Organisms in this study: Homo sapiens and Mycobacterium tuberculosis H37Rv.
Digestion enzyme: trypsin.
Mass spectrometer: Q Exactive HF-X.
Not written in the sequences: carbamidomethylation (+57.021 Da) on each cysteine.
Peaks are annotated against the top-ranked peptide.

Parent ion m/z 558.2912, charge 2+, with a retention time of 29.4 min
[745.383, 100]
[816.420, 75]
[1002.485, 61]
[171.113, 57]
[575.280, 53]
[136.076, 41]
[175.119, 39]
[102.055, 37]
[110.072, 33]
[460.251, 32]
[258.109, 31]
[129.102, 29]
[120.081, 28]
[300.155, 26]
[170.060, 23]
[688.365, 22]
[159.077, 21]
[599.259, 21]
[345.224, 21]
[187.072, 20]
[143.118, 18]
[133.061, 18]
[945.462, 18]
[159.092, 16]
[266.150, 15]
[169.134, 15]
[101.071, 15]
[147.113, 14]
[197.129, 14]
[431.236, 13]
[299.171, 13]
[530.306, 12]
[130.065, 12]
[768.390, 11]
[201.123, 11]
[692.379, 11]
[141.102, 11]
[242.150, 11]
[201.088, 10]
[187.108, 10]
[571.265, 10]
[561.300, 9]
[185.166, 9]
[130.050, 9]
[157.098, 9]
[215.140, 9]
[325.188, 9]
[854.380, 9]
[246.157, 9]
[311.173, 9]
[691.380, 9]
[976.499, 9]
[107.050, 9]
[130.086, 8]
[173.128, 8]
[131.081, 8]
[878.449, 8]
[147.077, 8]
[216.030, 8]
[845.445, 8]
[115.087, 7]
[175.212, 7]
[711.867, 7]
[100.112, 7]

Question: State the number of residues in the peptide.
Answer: Residue count: 11.

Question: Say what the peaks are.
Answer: 175.119 (y1); 246.157 (y2); 345.224 (y3); 460.251 (y4); 575.280 (y5); 688.365 (y6); 745.383 (y7); 816.420 (y8); 945.462 (y9); 1002.485 (y10); 171.113 (b2); 300.155 (b3); 143.118 (a2); 159.077 (internal-GE-CO); 187.072 (internal-GE); 201.088 (internal-EA); 242.150 (internal-AGL); 258.109 (internal-GEA); 102.055 (E immonium)

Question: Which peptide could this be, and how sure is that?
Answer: LGEAGLDDVAR, probability 0.99

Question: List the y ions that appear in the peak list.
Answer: y1, y2, y3, y4, y5, y6, y7, y8, y9 and y10.